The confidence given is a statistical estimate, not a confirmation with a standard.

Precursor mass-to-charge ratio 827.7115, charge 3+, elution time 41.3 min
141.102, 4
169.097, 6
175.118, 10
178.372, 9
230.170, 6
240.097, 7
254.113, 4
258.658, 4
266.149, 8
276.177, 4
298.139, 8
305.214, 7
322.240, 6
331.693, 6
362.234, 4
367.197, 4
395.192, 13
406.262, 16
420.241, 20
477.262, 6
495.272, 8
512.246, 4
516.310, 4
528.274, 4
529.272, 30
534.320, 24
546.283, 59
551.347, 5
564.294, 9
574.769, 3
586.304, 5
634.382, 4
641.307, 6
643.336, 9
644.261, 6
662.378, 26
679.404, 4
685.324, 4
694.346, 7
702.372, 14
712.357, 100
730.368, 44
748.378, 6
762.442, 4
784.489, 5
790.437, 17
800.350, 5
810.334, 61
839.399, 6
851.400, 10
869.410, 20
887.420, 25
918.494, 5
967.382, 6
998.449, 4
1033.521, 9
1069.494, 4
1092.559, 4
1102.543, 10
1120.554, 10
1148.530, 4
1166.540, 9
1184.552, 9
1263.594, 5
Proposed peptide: (tmtpro)-TQQQQDSPPAEPSSS(ph)PQER (moderate); alternatively (tmtpro)-TQQQQDSPPAEPSS(ph)SPQER (very weak); alternatively (tmtpro)-TQQQQDS(ph)PPAEPSSSPQER (very weak)
Protein: RIKEN cDNA 2900026A02 gene (2900026A02Rik, A0A1B0GR85); Location: 1188-1206; Protein's organism: Mus musculus; Precursor neutral mass: 2480.113 Da
Fragment annotation under the best match: 529.272 y4, 662.378 b3, 534.320 b2, 869.410 y8-H3PO4, 790.437 b4, 406.262 b1, 395.192 int(PPAE), 1102.543 b7-H2O, 175.118 y1, 1120.554 b7, 1033.521 b6, 1166.540 y11-H3PO4, 298.139 int(PAE), 266.149 int(PPA), 305.214 cleaved tag, 967.382 y8, 918.494 b5, 1263.594 y12-H3PO4, 685.324 y6-H3PO4, 512.246 y4-NH3, 1092.559 a7, 762.442 a4, 998.449 y9-H3PO4, 634.382 a3, 1069.494 y10-H3PO4, 516.310 b2-H2O

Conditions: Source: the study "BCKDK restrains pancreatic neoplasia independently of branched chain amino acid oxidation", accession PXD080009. Species: Mus musculus. Mouse pancreas tissue from a KRAS G12D PanIN model was analysed to study the role of BCKDK and BCKDH complex loss in pancreatic neoplasia. Phosphopeptides were enriched and quantified with TMT 16-plex labelling. Digestion protease: trypsin. The instrument was Orbitrap Fusion Lumos, and the fragmentation method was HCD.